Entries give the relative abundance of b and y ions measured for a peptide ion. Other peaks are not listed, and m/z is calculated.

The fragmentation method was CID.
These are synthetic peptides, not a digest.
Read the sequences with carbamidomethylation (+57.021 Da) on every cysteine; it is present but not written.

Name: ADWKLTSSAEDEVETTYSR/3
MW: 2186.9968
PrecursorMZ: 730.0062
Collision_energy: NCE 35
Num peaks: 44
213.111 1 y3^2
251.126 2 b4^2
262.151 11 y2
314.158 4 y5^2
358.192 6 b6^2
373.151 5 b3
425.214 46 y3
428.214 11 y7^2
445.224 6 b8^2
492.735 4 y8^2
501.246 12 b4
526.262 42 y4
545.264 11 b10^2
550.249 5 y9^2
602.778 14 b11^2
614.330 10 b5
627.310 68 y5
650.289 9 y11^2
667.299 68 b12^2
715.377 30 b6
716.833 83 b13^2
737.321 4 y13^2
756.352 100 y6
781.354 44 b14^2
787.844 8 y14^2
802.409 11 b7
831.878 21 b15^2
844.386 14 y15^2
855.421 42 y7
882.402 18 b16^2
889.441 13 b8
908.434 8 y16^2
960.479 11 b9
963.934 11 b17^2
984.463 13 y8
1001.474 6 y17^2
1007.450 7 b18^2
1058.987 1 y18^2
1089.521 10 b10
1099.490 5 y9
1204.548 3 b11
1228.533 2 y10
1333.591 13 b12
1432.659 3 b13

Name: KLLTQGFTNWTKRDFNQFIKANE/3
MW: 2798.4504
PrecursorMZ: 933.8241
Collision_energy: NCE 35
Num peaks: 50
262.103 1 y2
333.140 1 y3
355.270 5 b3
425.227 1 y7^2
445.261 3 b8^2
456.318 3 b4
461.235 17 y4
482.248 1 y8^2
502.282 1 b9^2
574.320 7 y5
584.377 5 b5
595.322 3 b10^2
613.296 2 y10^2
641.398 2 b6
691.347 3 y11^2
721.388 7 y6
755.394 3 y12^2
788.466 13 b7
805.918 7 y13^2
845.457 23 b14^2
849.446 6 y7
889.514 8 b8
898.958 5 y14^2
918.991 14 b15^2
955.979 3 y15^2
963.489 4 y8
1003.557 4 b9
1006.503 14 y16^2
1040.042 16 b17^2
1080.037 13 y17^2
1108.548 45 y18^2
1110.558 14 y9
1113.576 32 b18^2
1170.118 100 b19^2
1172.577 20 y19^2
1189.636 3 b10
1223.101 52 y20^2
1225.585 11 y10
1234.166 13 b20^2
1269.684 10 b21^2
1279.643 54 y21^2
1290.684 3 b11
1326.706 5 b22^2
1336.185 35 y22^2
1381.686 2 y11
1418.779 3 b12
1610.828 1 y13
1689.907 1 b14
1796.908 1 y14
1951.018 1 b16

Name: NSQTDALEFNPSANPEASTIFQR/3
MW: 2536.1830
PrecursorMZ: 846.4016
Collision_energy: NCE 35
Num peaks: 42
282.169 2 y4^2
303.178 2 y2
330.141 3 b3
376.208 2 y6^2
431.188 4 b4
450.246 24 y3
476.248 2 y8^2
524.775 36 y9^2
546.215 4 b5
563.330 14 y4
581.796 22 y10^2
617.253 9 b6
617.315 9 y11^2
660.831 7 y12^2
664.378 13 y5
709.357 100 y13^2
730.337 39 b7
751.410 40 y6
766.379 94 y14^2
822.447 20 y7
839.913 6 y15^2
859.379 22 b8
904.434 70 y16^2
951.489 19 y8
960.976 14 y17^2
996.495 9 y18^2
1006.448 44 b9
1048.542 50 y9
1054.008 15 y19^2
1104.532 19 y20^2
1120.491 41 b10
1162.585 21 y10
1212.077 3 y22^2
1217.543 3 b11
1233.622 6 y11
1304.575 1 b12
1320.654 1 y12
1375.612 7 b13
1417.707 5 y13
1489.655 14 b14
1531.750 1 y14
1786.788 1 b17

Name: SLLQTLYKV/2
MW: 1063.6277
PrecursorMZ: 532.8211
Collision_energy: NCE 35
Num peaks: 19
201.123 12 b2
246.181 14 y2
312.192 1 y5^2
314.207 9 b3
376.221 1 y6^2
409.245 14 y3
432.763 15 y7^2
442.266 15 b4
474.282 100 b8^2
489.305 2 y8^2
522.329 4 y4
543.314 5 b5
623.376 12 y5
656.398 17 b6
751.435 15 y6
819.461 52 b7
864.519 29 y7
947.556 20 b8
977.603 1 y8